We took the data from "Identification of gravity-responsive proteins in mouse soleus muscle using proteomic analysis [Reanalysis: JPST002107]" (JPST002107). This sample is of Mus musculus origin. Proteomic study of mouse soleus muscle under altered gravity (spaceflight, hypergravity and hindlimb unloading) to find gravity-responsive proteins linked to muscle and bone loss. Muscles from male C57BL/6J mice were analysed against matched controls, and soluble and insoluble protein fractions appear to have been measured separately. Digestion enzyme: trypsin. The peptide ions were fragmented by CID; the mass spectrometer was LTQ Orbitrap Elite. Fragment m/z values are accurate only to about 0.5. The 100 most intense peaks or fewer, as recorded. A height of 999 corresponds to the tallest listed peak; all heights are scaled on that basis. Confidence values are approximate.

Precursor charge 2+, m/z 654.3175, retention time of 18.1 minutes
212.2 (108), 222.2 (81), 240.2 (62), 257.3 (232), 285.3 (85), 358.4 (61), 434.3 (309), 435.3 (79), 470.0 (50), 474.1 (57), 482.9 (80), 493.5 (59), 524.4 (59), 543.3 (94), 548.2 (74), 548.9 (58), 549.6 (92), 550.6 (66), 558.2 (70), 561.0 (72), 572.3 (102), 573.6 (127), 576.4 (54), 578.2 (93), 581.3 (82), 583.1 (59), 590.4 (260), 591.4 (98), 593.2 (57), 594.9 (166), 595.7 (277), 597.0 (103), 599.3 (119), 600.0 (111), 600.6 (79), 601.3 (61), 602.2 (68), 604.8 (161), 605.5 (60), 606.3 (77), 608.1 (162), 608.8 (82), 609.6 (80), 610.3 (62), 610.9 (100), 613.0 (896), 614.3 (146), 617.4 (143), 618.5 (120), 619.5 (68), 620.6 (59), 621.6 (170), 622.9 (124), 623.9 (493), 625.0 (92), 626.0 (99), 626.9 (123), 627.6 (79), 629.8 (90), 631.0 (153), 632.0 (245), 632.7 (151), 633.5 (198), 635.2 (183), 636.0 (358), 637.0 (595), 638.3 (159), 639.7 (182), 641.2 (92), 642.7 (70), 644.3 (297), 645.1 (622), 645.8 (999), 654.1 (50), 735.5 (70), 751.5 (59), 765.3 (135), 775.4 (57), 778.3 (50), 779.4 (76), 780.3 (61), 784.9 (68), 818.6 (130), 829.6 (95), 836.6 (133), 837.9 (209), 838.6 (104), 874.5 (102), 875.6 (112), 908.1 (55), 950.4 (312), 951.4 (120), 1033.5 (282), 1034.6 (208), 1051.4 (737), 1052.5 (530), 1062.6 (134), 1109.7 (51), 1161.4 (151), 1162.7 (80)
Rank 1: [+57.0215]-AKTNADTDGMVK
Confidence: less likely, 35%
Also possible: AK[+57.0215]TNADTDGMVK, less likely, 35%
Too few site-determining ions to place the modification firmly.
Assigned peaks (top candidate):
ion	m/z
prec-H2O^2+	645.8
y10	1051.4
y10 isotope	1052.5
y9	950.4
y4	434.3
y10-H2O	1033.5
y11^2+	590.4
b2	257.3
y10-H2O isotope	1034.6
b11	1161.4
y7	765.3
b10	1062.6
y8	836.6
y9 isotope	951.4
b8	874.5
b5	543.3
y4 isotope	435.3
b2-NH3	240.2
b3	358.4